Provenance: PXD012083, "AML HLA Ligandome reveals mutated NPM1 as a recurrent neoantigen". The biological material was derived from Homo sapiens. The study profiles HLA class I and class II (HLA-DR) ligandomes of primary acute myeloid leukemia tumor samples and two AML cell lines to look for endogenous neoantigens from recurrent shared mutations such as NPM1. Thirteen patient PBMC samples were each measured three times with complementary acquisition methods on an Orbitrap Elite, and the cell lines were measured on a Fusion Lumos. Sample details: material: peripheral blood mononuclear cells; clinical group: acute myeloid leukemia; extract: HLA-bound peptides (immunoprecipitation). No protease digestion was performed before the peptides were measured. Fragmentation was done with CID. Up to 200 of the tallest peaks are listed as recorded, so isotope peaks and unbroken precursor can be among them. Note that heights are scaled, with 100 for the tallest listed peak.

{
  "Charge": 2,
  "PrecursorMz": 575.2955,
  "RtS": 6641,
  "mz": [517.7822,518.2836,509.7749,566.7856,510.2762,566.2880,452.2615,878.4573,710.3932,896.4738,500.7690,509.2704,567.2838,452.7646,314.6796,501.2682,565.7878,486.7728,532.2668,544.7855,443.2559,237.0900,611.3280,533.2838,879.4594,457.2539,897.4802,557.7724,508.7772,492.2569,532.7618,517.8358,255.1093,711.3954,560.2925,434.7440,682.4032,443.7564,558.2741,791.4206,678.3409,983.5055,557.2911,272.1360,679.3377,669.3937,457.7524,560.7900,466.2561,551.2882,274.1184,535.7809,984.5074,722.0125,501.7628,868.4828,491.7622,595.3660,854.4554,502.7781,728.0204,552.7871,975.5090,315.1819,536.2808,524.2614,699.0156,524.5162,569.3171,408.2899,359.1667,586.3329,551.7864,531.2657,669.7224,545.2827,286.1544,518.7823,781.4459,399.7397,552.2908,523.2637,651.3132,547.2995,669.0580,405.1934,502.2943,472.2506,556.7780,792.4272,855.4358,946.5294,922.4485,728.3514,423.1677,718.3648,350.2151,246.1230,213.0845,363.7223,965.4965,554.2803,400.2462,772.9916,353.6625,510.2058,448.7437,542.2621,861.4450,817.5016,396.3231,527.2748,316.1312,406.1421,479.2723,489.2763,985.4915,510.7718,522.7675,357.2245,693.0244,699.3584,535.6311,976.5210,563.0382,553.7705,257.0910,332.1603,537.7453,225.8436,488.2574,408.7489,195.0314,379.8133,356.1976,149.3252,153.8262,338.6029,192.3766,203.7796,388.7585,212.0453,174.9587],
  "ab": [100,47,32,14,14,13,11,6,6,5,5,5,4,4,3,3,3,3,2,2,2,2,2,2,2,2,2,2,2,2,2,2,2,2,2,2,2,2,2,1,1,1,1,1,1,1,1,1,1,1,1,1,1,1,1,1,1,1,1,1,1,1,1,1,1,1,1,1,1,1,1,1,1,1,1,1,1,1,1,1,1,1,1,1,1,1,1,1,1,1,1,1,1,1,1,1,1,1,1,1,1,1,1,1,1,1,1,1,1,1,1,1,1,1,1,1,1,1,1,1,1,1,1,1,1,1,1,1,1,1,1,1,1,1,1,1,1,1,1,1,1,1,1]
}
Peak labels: y2 +SM 237.09 | y3 +W 423.17 | y5 +RV 678.34 | y6 +L 791.42 | y7 +S 878.46 | y8(2+) +R 517.78 | b2 +DR 272.14 | b3 +S 359.17 | b4 +L 472.25 | b5(2+) +R 314.68 | b7(2+) +VW 457.25 | b8(2+) +S 500.77 | y8-18(2+) 508.78 | y8-17(2+) 509.27 | b2-17 255.11 | b5-17 611.33 | b6-17 710.39 | b7-17 896.47 | b7-17(2+) 448.74 | b8-17 983.51 | b8-18(2+) 491.76 | b8-17(2+) 492.26 | prec-18(2+) 566.29 | prec-17(2+) 566.79 | int WS-28 246.12 | int WS 274.12 | int VW 286.15 | int RSL 357.22 | b5(2+) M+1 315.18 | b7(2+) M+1 457.75 | b8(2+) M+1 501.27 | y8(2+) M+1 518.28 | y8(2+) M+2 518.78 | prec-17(2+) M+1 567.28 | b6-17 M+1 711.40 | y6 M+1 792.43 | y7 M+1 879.46 | b7-17 M+1 897.48 | b8-17 M+1 984.51
Shortlist: {"DRSLRVWSM": "confident, 99%"}
Modified residues: none | Molecular formula: C49H80N16O14S | Backbone bonds with an ion: 8 of 8 | Source protein: E3 ubiquitin-protein ligase TRAF7 (TRAF7, Q6Q0C0) | Position in protein: 622-630